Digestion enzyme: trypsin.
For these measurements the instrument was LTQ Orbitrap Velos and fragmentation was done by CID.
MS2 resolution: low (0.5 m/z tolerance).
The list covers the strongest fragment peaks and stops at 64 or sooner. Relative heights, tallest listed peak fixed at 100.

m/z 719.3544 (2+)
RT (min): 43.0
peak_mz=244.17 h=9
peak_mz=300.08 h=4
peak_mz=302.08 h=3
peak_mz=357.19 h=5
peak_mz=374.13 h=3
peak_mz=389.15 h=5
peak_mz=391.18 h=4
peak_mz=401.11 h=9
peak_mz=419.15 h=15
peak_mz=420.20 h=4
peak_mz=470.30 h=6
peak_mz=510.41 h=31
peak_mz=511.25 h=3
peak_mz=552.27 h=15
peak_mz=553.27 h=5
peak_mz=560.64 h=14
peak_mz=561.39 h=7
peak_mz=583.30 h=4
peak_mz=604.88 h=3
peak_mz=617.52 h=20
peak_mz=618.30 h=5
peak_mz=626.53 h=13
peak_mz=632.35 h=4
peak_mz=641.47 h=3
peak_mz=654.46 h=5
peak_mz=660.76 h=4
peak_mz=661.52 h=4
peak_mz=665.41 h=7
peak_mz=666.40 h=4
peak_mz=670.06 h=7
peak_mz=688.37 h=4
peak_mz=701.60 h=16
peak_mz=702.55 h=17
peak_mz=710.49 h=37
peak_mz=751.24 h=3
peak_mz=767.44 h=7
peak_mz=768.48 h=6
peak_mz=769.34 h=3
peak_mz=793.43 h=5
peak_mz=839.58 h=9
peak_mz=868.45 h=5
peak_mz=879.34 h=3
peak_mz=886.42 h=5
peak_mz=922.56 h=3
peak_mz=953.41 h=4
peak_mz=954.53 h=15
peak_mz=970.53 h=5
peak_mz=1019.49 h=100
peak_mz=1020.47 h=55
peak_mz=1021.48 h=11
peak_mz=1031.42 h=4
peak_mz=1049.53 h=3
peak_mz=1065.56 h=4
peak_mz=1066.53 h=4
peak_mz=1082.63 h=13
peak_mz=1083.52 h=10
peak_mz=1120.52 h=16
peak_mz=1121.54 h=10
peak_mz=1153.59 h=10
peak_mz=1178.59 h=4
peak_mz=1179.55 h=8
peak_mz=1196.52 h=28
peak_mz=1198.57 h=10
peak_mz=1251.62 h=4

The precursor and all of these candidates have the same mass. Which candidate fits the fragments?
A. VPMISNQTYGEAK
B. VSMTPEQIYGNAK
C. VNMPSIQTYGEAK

B (VSMTPEQIYGNAK).

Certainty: 99%
Peak labels: 389.15 [y4]; 552.27 [y5]; 665.41 [y6]; 793.43 [y7]; 922.56 [y8]; 1019.49 [y9]; 510.41 [y9++]; 1120.52 [y10]; 560.64 [y10++]; 1251.62 [y11]; 626.53 [y11++]; 419.15 [b4]; 886.42 [b8]; 1049.53 [b9]; 617.52 [y11-H2O++]; 300.08 [b3-H2O]; 401.11 [b4-H2O]; 868.45 [b8-H2O]; 1031.42 [b9-H2O]; 391.18 [a4]; 710.49 [p-H2O++]; 420.20 [b4 13C]; 553.27 [y5 13C]; 666.40 [y6 13C]; 1020.47 [y9 13C]; 1121.54 [y10 13C]